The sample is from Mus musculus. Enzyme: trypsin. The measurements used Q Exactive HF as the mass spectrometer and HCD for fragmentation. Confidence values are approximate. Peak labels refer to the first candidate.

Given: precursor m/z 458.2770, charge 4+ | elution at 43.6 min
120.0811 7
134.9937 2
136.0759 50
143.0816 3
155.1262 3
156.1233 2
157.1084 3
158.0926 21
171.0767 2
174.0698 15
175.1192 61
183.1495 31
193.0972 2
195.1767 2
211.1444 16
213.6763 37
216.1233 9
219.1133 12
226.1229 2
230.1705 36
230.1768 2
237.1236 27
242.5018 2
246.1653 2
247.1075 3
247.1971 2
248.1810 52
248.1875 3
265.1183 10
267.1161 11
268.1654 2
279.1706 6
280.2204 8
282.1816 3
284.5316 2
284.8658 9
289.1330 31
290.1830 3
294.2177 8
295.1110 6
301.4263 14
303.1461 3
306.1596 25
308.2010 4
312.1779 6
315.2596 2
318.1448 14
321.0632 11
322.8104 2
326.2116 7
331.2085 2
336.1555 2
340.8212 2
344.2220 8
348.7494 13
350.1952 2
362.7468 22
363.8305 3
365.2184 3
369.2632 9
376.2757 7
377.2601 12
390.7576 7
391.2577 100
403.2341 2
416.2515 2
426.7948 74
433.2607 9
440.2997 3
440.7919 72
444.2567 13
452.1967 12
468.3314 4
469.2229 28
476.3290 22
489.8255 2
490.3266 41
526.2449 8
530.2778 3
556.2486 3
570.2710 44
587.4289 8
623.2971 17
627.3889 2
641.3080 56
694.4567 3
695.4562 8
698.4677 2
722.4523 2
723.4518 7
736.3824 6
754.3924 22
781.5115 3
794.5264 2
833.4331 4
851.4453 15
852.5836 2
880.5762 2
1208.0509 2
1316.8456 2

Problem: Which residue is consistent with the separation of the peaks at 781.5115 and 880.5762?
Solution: The peaks are 99.0647 apart, matching valine (V) with residue mass 99.0684.

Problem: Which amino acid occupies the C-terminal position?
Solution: R, that is, arginine.

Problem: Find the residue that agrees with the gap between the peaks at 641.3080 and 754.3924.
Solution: Observed difference: 113.0844. Matching residue: leucine or isoleucine (L/I). Residue mass: 113.0841.

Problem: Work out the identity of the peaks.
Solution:
- y1 +R, 175.1192
- y2 +M, 306.1596
- y3 +Y, 469.2229
- y4 +T, 570.2710
- y5 +A, 641.3080
- y6 +L, 754.3924
- y7 +P, 851.4453
- b1 +[+229.1629]-K[+229.1629], 587.4289
- b1 2+, 294.2177
- b2 2+ +H, 362.7468
- b3 +G, 781.5115
- b3 2+, 391.2577
- b4 +V, 880.5762
- b4 2+, 440.7919
- b5 2+ +V, 490.3266
- y1-H2O, 157.1084
- y1-NH3, 158.0926
- y2-NH3, 289.1330
- y3-NH3, 452.1967
- y5-H2O, 623.2971
- y6-H2O, 736.3824
- y7-H2O, 833.4331
- a4, 852.5836
- int(PL-CO), 183.1495
- int(PL), 211.1444
- int(TY-CO), 237.1236
- int(TY-H2O), 247.1075
- int(TY), 265.1183
- int(YM-CO), 267.1161
- int(PLA), 282.1816
- int(YM), 295.1110
- int(ATY-H2O), 318.1448
- int(ATY), 336.1555
- Y immonium, 136.0759
- intact tag, 230.1705

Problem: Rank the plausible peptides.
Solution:
#1 [+229.1629]-K[+229.1629]HGVVPLATYMR (prob. 0.99)

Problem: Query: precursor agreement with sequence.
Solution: The m/z should be 458.2761 in theory, so the error is +2.0 ppm.

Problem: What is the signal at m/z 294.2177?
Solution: The peak at m/z 294.2177 comes from b1 2+, that is, the first residue (K), charge 2+.